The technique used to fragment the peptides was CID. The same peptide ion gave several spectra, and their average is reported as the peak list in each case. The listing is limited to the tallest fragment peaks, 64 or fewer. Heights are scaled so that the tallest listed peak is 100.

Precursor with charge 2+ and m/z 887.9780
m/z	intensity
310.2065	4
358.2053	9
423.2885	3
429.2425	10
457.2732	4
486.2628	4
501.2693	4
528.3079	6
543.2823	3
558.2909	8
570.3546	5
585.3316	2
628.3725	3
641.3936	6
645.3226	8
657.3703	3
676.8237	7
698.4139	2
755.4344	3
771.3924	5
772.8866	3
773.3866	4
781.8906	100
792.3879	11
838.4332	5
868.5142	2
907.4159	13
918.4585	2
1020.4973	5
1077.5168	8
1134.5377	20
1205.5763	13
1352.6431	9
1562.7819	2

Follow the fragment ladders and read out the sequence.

For the precursor at m/z 887.9780 in charge state 2+, the neutral mass is 1773.941 Da.

Stepping through the y ions from the C-terminus, beginning from water plus a proton (19.018):
y ion 501.2693: +482.2515 = a gap that this step does not resolve
y ion 558.2909: +57.0216 = G
y ion 645.3226: +87.0317 = S
y ion 792.3879: +147.0653 = F
y ion 907.4159: +115.0280 = D
y ion 1020.4973: +113.0814 = L/I
y ion 1077.5168: +57.0195 = G
y ion 1134.5377: +57.0209 = G
y ion 1205.5763: +71.0386 = A
y ion 1352.6431: +147.0668 = F
y ion 1562.7819: +210.1388 = tentatively L/I + P, order unknown
What remains between the final y ion and the whole peptide (MH+)? 212.17 = tentatively L/I + V, order unknown

From a start of one proton (1.007), the b ions read from the N-terminal end:
b ion 310.2065: +309.1992 = a gap that this step does not resolve
b ion 423.2885: +113.0820 = L/I
b ion 570.3546: +147.0661 = F
b ion 641.3936: +71.0390 = A
b ion 698.4139: +57.0203 = G
b ion 755.4344: +57.0205 = G
b ion 868.5142: +113.0798 = L/I

Across the two ladders, b 310.2065 to the complement of y 1562.7819: 97.03 = P

So far the sequence reads <212.17>PLFAGGLDFSG<482.2515>, with masses in place of the unread parts. I and L are not distinguished.

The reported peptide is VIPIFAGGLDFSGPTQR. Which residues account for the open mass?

Gap 212.17 -> VI (212.152)
Gap 482.2515 -> PTQR (482.260)
Peptide mass: 1773.941 Da (calculated).

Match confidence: 99%
Peaks accounted for: {"b3": 310.2065, "int(PIF)": 358.2053, "b4": 423.2885, "int(PIFA)": 429.2425, "int(PIFAG)": 486.2628, "y4": 501.2693, "int(PIFAGG)": 543.2823, "y5": 558.2909, "b5": 570.3546, "b6": 641.3936, "y6": 645.3226, "y13^2": 676.8237, "b7": 698.4139, "b8": 755.4344, "y15-H2O^2": 772.8866, "y15-H2O^2 isotope": 773.3866, "y15^2": 781.8906, "y7": 792.3879, "y16^2": 838.4332, "b9": 868.5142, "y8": 907.4159, "y9": 1020.4973, "y10": 1077.5168, "y11": 1134.5377, "y12": 1205.5763, "y13": 1352.6431, "y15": 1562.7819}